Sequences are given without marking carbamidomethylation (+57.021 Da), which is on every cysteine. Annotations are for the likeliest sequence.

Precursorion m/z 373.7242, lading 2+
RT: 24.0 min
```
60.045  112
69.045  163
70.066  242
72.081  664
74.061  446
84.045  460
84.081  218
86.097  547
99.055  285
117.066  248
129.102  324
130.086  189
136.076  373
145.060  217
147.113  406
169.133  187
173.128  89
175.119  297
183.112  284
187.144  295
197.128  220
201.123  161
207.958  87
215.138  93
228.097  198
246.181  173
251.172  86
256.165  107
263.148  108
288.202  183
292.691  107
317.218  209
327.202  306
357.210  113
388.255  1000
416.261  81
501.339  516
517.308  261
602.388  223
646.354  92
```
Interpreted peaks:
388.255,y4
72.081,imm(V)
86.097,imm(L/I)
501.339,y5
74.061,imm(T)
147.113,y1
129.102,y1-H2O
187.144,int. TI-CO
117.066,a2
602.388,y6
197.128,int. TI-H2O
84.081,imm(K-NH3)
145.060,b2
317.218,y3
228.097,b3-H2O
130.086,y1-NH3
246.181,y2
357.210,int. TIAA
60.045,imm(S)
256.165,int. IAA
292.691,y6-H2O²⁺
215.138,int. TI
251.172,y5²⁺
Proposed peptide: GSTIAAVK 99%
Modifications: none | Molecular formula: C32H59N9O11 | Precursor error: +0.6 ppm | Share of listed intensity explained: 65% | Cleavages seen: 6 of 7 | Source protein: ATP synthase subunit alpha (atpA, A0A9R0P570) | Organism: Amycolatopsis mediterranei | Residues whose order the peaks leave open: G1-S2

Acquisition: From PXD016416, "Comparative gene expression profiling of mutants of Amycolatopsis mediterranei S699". Material from Amycolatopsis mediterranei S699 was analysed. The proteins had been digested by trypsin. The peptides were measured on Q Exactive.